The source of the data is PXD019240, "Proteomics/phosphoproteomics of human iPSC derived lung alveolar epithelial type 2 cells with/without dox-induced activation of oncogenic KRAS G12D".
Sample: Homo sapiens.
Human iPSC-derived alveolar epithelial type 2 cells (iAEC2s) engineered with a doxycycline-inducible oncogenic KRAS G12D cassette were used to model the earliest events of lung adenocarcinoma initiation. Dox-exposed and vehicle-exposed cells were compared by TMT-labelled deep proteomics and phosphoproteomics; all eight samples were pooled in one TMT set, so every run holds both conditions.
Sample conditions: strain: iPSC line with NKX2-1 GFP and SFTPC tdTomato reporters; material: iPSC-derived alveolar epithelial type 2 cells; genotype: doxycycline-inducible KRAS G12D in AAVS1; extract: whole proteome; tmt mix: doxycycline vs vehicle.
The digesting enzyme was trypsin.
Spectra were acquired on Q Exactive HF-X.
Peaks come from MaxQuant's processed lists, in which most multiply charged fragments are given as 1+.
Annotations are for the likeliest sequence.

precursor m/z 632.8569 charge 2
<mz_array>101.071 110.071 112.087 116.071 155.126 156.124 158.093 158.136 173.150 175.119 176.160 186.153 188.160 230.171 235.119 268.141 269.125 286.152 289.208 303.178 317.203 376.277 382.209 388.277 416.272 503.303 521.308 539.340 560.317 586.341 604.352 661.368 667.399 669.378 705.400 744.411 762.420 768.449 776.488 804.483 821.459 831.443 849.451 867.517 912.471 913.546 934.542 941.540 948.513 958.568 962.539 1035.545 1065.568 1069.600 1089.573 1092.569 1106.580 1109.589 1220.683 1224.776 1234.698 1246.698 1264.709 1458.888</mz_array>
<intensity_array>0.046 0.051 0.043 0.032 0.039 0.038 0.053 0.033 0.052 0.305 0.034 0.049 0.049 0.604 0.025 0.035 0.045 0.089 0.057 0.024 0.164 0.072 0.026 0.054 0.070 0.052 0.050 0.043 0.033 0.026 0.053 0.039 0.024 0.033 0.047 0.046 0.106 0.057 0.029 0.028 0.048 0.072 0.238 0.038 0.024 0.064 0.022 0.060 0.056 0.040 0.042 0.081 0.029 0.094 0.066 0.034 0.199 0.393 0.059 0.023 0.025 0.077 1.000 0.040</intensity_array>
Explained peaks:
175.12 → y1
303.18 → y2
560.32 → y5
661.37 → y6
948.51 → y9
317.20 → b1
416.27 → b2
503.30 → b3
604.35 → b4
705.40 → b5
762.42 → b6
849.45 → b7
962.54 → b8
158.09 → y1-NH3
286.15 → y2-NH3
586.34 → b4-H2O
744.41 → b6-H2O
831.44 → b7-H2O
289.21 → a1
388.28 → a2
821.46 → a7
934.54 → a8
1264.71 → precursor
101.07 → imm. Q
112.09 → imm. R-NH3
230.17 → cleaved tag
First choice: [+229.1629]-SVSTTGSLQR
Match probability: 99%
Mods: a TMT 6/10/11-plex tag on the N-terminus
Molecular formula: C49[13C]4H94N15[15N]O19
Precursor error: +0.5 ppm
Intensity explained: 61%
Bond coverage: 9 of 9
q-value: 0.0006
Source protein: CLIP-associating protein 1 (CLASP1, Q7Z460)
Protein positions: 588-597
Precursor neutral mass: 1263.699 Da